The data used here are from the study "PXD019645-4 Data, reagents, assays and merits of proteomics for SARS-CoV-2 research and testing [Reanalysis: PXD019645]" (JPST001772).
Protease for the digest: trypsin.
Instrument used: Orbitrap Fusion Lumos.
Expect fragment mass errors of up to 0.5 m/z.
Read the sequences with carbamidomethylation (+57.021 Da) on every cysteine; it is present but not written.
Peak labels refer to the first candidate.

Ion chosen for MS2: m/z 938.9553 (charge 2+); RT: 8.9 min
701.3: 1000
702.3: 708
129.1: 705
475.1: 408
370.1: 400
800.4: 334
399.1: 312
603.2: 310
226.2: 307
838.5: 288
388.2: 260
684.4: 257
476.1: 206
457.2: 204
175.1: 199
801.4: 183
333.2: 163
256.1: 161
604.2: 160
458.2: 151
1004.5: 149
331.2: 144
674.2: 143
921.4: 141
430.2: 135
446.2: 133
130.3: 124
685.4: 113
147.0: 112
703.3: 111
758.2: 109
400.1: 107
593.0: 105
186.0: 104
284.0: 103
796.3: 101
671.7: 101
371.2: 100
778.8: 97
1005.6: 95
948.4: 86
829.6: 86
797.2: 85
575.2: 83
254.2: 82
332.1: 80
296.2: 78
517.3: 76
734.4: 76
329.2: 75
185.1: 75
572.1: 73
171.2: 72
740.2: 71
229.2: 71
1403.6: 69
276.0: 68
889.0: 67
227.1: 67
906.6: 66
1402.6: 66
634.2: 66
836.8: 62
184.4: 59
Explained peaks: 175.1 = y1 +R, 276.0 = y2 +T, 333.2 = y3 +G, 446.2 = y4 +L, 517.3 = y5 +A, 701.3 = y7 +PS, 800.4 = y8 +V, 1004.5 = y10 +GF, 1402.6 = y14, 331.2 = b3 +SDK, 388.2 = b4 +G, 475.1 = b5 +S, 572.1 = b6 +P, 758.2 = b8 +GE, 684.4 = y7-NH3, 185.1 = b2-H2O, 186.0 = b2-NH3, 370.1 = b4-H2O, 457.2 = b5-H2O, 740.2 = b8-H2O, 1403.6 = a15, 685.4 = y7-NH3 iso1, 801.4 = y8 iso1, 1005.6 = y10 iso1
Possible sequences:
1. SDKGSPGEDGFVPSALGTR (high)
Modified residues: none
Error: -0.1 ppm
Intensity explained: 44%
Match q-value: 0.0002